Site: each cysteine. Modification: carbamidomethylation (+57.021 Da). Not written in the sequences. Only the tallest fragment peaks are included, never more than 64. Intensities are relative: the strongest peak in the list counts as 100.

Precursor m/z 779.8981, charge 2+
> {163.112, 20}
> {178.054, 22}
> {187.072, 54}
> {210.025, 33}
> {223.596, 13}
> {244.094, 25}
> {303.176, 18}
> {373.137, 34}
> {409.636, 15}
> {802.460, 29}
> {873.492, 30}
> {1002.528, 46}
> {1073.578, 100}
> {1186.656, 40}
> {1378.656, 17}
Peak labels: 303.176 is y2+ | 802.460 is y6+ | 873.492 is y7+ | 1002.528 is y8+ | 1073.578 is y9+ | 1186.656 is y10+ | 187.072 is b2+ | 244.094 is b3+ | 373.137 is b4+
Possible peptides:
- DAGEIAEACLLLQR - 99%
Chemical formula: C65H111N19O23S | Bond coverage: 8 of 13 | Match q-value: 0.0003

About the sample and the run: Digested with trypsin. Spectra were recorded on Q Exactive using HCD fragmentation.